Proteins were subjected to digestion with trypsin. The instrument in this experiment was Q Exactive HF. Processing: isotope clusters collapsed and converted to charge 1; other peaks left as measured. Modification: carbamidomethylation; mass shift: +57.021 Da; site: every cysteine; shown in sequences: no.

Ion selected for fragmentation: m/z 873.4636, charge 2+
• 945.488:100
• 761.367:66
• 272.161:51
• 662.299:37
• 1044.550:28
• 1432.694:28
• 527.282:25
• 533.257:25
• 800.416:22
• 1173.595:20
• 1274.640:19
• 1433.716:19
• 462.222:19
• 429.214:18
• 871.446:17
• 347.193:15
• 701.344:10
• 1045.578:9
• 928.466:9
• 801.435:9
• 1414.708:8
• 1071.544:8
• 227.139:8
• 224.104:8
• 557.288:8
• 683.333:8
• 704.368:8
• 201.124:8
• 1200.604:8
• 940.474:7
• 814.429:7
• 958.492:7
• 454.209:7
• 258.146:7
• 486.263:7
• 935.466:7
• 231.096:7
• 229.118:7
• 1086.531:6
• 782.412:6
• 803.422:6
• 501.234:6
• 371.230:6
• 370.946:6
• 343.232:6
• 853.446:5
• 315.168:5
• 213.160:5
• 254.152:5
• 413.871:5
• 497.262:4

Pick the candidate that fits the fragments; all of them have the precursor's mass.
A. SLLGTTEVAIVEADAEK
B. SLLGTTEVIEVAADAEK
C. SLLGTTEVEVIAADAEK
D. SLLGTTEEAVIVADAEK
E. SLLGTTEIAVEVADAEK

It is A, SLLGTTEVAIVEADAEK.

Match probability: 0.99
Fragment annotation: y3 (347.193); y4 (462.222); y5 (533.257); y6 (662.299); y7 (761.367); y9 (945.488); y10 (1044.550); y11 (1173.595); y12 (1274.640); y14 (1432.694); b2 (201.124); b4 (371.230); b8 (801.435); y2-H2O (258.146); y8-NH3++ (429.214); y9-NH3 (928.466); y14-H2O (1414.708); a4 (343.232); int. IV (213.160); int. EV (229.118); int. TE (231.096); int. LGT-H2O (254.152); int. LGT (272.161)